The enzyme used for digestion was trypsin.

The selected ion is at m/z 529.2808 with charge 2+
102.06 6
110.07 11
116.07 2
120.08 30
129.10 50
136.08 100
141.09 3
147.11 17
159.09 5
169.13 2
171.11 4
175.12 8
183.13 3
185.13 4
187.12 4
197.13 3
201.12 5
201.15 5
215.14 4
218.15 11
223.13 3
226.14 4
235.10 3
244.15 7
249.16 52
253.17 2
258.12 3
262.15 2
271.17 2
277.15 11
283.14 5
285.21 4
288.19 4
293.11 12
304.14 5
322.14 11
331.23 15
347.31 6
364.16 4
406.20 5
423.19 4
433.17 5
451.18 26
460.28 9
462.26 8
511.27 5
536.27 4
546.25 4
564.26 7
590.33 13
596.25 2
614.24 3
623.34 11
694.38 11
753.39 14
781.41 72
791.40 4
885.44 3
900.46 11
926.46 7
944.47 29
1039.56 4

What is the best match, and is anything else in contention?
IYSAYEIAK
Probability correct: 0.99

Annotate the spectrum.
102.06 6 immonium E
110.07 11 ?
116.07 2 ?
120.08 30 ?
129.10 50 ?
136.08 100 immonium Y
141.09 3 ?
147.11 17 ?
159.09 5 ?
169.13 2 ?
171.11 4 ?
175.12 8 ?
183.13 3 ?
185.13 4 int. IA
187.12 4 ?
197.13 3 ?
201.12 5 y2-NH3
201.15 5 ?
215.14 4 ?
218.15 11 y2
223.13 3 ?
226.14 4 ?
235.10 3 ?
244.15 7 ?
249.16 52 a2
253.17 2 ?
258.12 3 ?
262.15 2 ?
271.17 2 ?
277.15 11 ?
283.14 5 ?
285.21 4 ?
288.19 4 ?
293.11 12 int. YE
304.14 5 ?
322.14 11 int. YSA
331.23 15 y3
347.31 6 ?
364.16 4 ?
406.20 5 int. YEI
423.19 4 ?
433.17 5 ?
451.18 26 int. SAYE
460.28 9 y4
462.26 8 ?
511.27 5 ?
536.27 4 ?
546.25 4 ?
564.26 7 ?
590.33 13 ?
596.25 2 ?
614.24 3 ?
623.34 11 y5
694.38 11 y6
753.39 14 ?
781.41 72 y7
791.40 4 ?
885.44 3 ?
900.46 11 ?
926.46 7 y8-H2O
944.47 29 y8
1039.56 4 ?

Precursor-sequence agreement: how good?
The error is -2.0 ppm, given a calculated m/z of 529.2819.

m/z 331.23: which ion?
mz=331.23; ion=y3; description=the last 3 residues (IAK), charge 1+

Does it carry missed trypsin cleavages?
None present.

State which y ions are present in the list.
y2, y3, y4, y5, y6, y7 and y8.